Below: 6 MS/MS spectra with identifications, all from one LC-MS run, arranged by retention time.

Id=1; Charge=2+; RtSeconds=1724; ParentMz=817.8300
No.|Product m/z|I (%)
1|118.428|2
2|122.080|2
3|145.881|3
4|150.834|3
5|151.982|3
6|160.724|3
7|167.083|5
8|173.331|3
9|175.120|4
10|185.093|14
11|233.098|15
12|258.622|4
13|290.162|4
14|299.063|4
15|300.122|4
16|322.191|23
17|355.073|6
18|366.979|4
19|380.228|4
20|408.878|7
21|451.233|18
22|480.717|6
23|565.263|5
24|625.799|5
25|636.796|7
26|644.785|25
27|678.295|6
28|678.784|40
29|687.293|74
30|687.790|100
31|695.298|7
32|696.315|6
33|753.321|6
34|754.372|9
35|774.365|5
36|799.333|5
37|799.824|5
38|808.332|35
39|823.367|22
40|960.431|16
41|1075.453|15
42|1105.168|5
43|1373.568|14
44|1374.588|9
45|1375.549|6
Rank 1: EMPSDN[+0.9840]HQEDEFR, 99%
Protein: Leucine-rich repeat-containing protein 36 (LRRC36, Q1X8D7)
Precursor neutral mass: 1633.645 Da
Order not shown by the fragments: P3-D5, E9-D10
Fragment annotation: 175.12 = y1 | 322.19 = y2 | 451.23 = y3 | 695.30 = y5 | 823.37 = y6 | 960.43 = y7 | 480.72 = y7(2+) | 1075.45 = y8 | 1374.59 = y11 | 687.79 = y11(2+) | 753.32 = y12(2+) | 678.78 = y11-H2O(2+) | 233.10 = a2 | 167.08 = int PS-H2O | 185.09 = int PS | 300.12 = int PSD

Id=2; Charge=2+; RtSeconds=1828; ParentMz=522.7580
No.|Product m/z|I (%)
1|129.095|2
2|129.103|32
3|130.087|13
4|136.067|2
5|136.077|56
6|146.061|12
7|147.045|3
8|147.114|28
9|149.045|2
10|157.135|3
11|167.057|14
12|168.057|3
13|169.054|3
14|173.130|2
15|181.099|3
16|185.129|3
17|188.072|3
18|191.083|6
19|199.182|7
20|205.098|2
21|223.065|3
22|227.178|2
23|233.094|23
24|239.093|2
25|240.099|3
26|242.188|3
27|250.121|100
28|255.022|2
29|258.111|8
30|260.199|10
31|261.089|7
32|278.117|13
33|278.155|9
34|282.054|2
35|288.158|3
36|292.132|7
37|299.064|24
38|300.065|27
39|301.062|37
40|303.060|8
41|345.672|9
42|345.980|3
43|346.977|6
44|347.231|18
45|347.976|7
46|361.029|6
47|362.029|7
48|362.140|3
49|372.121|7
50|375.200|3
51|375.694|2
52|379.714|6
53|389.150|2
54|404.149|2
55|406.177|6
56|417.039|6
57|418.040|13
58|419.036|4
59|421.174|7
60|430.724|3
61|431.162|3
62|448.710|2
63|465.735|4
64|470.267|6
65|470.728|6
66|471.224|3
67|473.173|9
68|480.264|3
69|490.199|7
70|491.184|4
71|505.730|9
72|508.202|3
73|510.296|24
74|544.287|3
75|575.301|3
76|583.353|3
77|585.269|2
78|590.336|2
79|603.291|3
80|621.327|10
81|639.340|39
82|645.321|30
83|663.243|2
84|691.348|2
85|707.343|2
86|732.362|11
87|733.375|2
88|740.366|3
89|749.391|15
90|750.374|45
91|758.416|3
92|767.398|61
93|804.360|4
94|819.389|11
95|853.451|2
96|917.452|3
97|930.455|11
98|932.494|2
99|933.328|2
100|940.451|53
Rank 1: NYQEYSIK, 99%
Protein: Leucine-rich repeat-containing protein 36 (LRRC36, Q1X8D7)
Precursor neutral mass: 1043.501 Da
Order not shown by the fragments: none
Fragment annotation: 147.11 = y1 | 260.20 = y2 | 347.23 = y3 | 510.30 = y4 | 639.34 = y5 | 767.40 = y6 | 930.46 = y7 | 465.74 = y7(2+) | 278.12 = b2 | 406.18 = b3 | 129.10 = y1-H2O | 130.09 = y1-NH3 | 242.19 = y2-H2O | 621.33 = y5-H2O | 749.39 = y6-H2O | 750.37 = y6-NH3 | 375.20 = y6-H2O(2+) | 375.69 = y6-NH3(2+) | 261.09 = b2-NH3 | 389.15 = b3-NH3 | 250.12 = a2 | 240.10 = int QE-H2O | 258.11 = int QE | 292.13 = int YQ | 421.17 = int YQE | 136.08 = immonium Y

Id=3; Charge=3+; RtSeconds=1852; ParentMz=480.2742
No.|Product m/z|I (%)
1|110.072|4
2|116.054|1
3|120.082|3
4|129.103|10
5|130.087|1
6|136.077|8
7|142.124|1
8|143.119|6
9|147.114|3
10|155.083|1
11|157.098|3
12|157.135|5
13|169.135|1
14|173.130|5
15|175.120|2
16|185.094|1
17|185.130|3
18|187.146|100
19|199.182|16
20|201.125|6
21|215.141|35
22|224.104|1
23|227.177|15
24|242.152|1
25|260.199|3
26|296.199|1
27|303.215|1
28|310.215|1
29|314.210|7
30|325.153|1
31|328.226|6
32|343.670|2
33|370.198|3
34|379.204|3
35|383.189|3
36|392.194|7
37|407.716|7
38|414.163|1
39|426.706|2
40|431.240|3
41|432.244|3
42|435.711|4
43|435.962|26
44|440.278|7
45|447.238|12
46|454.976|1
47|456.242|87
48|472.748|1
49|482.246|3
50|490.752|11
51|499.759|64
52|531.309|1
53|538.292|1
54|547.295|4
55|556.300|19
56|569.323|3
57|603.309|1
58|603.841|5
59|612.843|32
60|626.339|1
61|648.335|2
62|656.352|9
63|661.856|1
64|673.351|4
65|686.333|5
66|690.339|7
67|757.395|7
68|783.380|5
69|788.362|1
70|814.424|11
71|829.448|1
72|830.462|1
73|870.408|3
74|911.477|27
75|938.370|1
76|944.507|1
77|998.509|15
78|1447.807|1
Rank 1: TLLLSPGTSEHRK, 99%
Protein: Leucine-rich repeat-containing protein 36 (LRRC36, Q1X8D7)
Precursor neutral mass: 1437.801 Da
Order not shown by the fragments: T1-L2
Fragment annotation: 147.11 = y1 | 303.22 = y2 | 440.28 = y3 | 569.32 = y4 | 656.35 = y5 | 757.40 = y6 | 379.20 = y6(2+) | 814.42 = y7 | 407.72 = y7(2+) | 911.48 = y8 | 456.24 = y8(2+) | 998.51 = y9 | 499.76 = y9(2+) | 556.30 = y10(2+) | 612.84 = y11(2+) | 215.14 = b2 | 328.23 = b3 | 129.10 = y1-H2O | 130.09 = y1-NH3 | 370.20 = y6-H2O(2+) | 447.24 = y8-H2O(2+) | 490.75 = y9-H2O(2+) | 547.30 = y10-H2O(2+) | 603.84 = y11-H2O(2+) | 310.22 = b3-H2O | 187.15 = a2 | 155.08 = int PG | 157.10 = int SP-CO | 173.13 = int LS-CO | 185.09 = int SP | 199.18 = int LL-CO | 201.13 = int LS | 227.18 = int LL | 296.20 = int LLS-H2O | 314.21 = int LLS | 110.07 = immonium H

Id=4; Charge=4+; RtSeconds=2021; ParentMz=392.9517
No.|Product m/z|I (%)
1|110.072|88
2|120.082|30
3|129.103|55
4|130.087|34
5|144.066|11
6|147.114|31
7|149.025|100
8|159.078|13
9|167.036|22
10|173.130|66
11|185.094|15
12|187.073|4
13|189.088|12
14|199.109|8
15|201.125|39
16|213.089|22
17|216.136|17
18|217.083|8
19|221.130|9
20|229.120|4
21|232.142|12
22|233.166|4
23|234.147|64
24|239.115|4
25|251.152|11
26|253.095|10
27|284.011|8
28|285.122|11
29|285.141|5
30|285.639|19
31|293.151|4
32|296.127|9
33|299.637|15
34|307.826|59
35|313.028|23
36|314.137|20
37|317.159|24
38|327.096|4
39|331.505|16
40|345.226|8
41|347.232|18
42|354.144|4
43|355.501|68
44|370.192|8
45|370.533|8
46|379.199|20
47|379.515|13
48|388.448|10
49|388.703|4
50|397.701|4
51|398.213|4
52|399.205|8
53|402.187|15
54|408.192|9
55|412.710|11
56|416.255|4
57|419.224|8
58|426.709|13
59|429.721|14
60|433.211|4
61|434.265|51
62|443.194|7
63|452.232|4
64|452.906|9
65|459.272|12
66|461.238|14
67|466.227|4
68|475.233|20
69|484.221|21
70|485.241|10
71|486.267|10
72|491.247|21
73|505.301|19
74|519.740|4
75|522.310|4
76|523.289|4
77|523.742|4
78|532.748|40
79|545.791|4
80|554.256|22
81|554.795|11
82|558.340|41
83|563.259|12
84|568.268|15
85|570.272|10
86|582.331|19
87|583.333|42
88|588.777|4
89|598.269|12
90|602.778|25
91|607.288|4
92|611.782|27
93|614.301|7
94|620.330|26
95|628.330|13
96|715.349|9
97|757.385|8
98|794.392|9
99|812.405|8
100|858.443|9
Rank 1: PDTFHLTHDASLSK, 99%
Protein: Leucine-rich repeat-containing protein 36 (LRRC36, Q1X8D7)
Precursor neutral mass: 1567.778 Da
Order not shown by the fragments: none
Fragment annotation: 147.11 = y1 | 234.15 = y2 | 347.23 = y3 | 434.27 = y4 | 505.30 = y5 | 620.33 = y6 | 757.39 = y7 | 379.20 = y7(2+) | 858.44 = y8 | 429.72 = y8(2+) | 486.27 = y9(2+) | 554.80 = y10(2+) | 628.33 = y11(2+) | 419.22 = y11(3+) | 452.91 = y12(3+) | 491.25 = y13(3+) | 213.09 = b2 | 314.14 = b3 | 598.27 = b5 | 299.64 = b5(2+) | 812.41 = b7 | 475.23 = b8(2+) | 317.16 = b8(3+) | 532.75 = b9(2+) | 355.50 = b9(3+) | 568.27 = b10(2+) | 611.78 = b11(2+) | 408.19 = b11(3+) | 129.10 = y1-H2O | 130.09 = y1-NH3 | 216.14 = y2-H2O | 416.26 = y4-H2O | 370.19 = y7-H2O(2+) | 545.79 = y10-H2O(2+) | 296.13 = b3-H2O | 443.19 = b4-H2O | 794.39 = b7-H2O | 397.70 = b7-H2O(2+) | 466.23 = b8-H2O(2+) | 523.74 = b9-H2O(2+) | 602.78 = b11-H2O(2+) | 185.09 = a2 | 570.27 = a5 | 388.45 = precursor-H2O(4+) | 159.08 = int AS | 173.13 = int SL-CO | 187.07 = int DA | 189.09 = int DT-CO | 201.13 = int SL | 217.08 = int DT | 239.12 = int TH | 251.15 = int HL | 253.10 = int HD | 354.14 = int THD | 110.07 = immonium H | 120.08 = immonium F | 388.70 = precursor-H2O(4+) 13C

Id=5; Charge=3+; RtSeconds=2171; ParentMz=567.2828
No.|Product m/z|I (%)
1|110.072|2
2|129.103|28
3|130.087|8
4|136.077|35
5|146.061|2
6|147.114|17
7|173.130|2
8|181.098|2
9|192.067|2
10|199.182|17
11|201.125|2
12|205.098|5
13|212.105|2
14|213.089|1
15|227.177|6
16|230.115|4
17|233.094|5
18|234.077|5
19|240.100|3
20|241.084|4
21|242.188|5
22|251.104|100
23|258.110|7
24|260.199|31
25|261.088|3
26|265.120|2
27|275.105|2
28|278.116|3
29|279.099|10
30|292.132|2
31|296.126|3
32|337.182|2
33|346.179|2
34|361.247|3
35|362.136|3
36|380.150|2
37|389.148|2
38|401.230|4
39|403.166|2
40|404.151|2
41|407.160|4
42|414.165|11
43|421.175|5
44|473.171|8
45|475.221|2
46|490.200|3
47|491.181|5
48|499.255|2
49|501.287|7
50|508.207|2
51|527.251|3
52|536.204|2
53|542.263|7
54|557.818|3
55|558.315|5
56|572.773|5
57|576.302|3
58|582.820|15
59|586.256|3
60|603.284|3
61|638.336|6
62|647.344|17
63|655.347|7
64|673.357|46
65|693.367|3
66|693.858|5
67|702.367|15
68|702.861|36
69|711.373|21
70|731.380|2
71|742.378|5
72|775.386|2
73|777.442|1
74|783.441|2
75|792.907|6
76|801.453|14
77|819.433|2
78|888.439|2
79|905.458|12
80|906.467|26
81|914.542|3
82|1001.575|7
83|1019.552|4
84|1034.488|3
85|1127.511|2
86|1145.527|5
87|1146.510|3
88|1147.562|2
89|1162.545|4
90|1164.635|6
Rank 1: N[+0.9840]YQEYSIKPSNDIK, 99%
Protein: Leucine-rich repeat-containing protein 36 (LRRC36, Q1X8D7)
Precursor neutral mass: 1698.827 Da
Order not shown by the fragments: S10-D12
Fragment annotation: 147.11 = y1 | 260.20 = y2 | 576.30 = y5 | 673.36 = y6 | 337.18 = y6(2+) | 801.45 = y7 | 401.23 = y7(2+) | 914.54 = y8 | 1001.58 = y9 | 501.29 = y9(2+) | 1164.64 = y10 | 582.82 = y10(2+) | 647.34 = y11(2+) | 711.37 = y12(2+) | 792.91 = y13(2+) | 279.10 = b2 | 407.16 = b3 | 536.20 = b4 | 129.10 = y1-H2O | 130.09 = y1-NH3 | 242.19 = y2-H2O | 655.35 = y6-H2O | 783.44 = y7-H2O | 638.34 = y11-H2O(2+) | 702.37 = y12-H2O(2+) | 702.86 = y12-NH3(2+) | 261.09 = b2-H2O | 389.15 = b3-H2O | 251.10 = a2 | 508.21 = a4 | 173.13 = int SI-CO | 201.13 = int SI | 230.12 = int QE-CO | 240.10 = int QE-H2O | 258.11 = int QE | 292.13 = int YQ | 362.14 = int EYS-H2O | 380.15 = int EYS | 403.17 = int YQE-H2O | 414.17 = int PSND | 421.18 = int YQE | 527.25 = int PSNDI | 136.08 = immonium Y

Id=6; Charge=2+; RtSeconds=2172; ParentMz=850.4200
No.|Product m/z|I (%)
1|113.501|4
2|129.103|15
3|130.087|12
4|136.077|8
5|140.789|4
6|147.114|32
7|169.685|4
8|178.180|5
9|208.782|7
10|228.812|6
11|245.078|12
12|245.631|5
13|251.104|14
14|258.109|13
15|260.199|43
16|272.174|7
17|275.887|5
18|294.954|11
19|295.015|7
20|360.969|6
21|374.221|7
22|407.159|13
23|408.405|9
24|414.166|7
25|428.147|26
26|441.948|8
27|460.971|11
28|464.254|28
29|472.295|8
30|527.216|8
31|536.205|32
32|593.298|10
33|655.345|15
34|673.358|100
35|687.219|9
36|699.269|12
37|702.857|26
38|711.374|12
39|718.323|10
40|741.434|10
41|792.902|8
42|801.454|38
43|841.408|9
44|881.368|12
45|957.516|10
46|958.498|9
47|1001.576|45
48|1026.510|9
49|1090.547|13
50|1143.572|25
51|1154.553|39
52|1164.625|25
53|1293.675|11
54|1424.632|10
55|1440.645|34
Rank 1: N[+0.9840]YQEYSIKPSNDIK, 99%
Protein: Leucine-rich repeat-containing protein 36 (LRRC36, Q1X8D7)
Precursor neutral mass: 1698.825 Da
Order not shown by the fragments: S6-I7, P9-D12
Fragment annotation: 147.11 = y1 | 260.20 = y2 | 673.36 = y6 | 801.45 = y7 | 1001.58 = y9 | 1164.63 = y10 | 1293.68 = y11 | 711.37 = y12(2+) | 792.90 = y13(2+) | 407.16 = b3 | 536.21 = b4 | 699.27 = b5 | 1440.65 = b12 | 129.10 = y1-H2O | 130.09 = y1-NH3 | 655.35 = y6-H2O | 702.86 = y12-NH3(2+) | 881.37 = b7-H2O | 251.10 = a2 | 841.41 = precursor-H2O(2+) | 258.11 = int QE | 414.17 = int PSND | 136.08 = immonium Y

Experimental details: This sample is of Homo sapiens origin. The protein sample was treated with trypsin for digestion. The fragments were produced by HCD.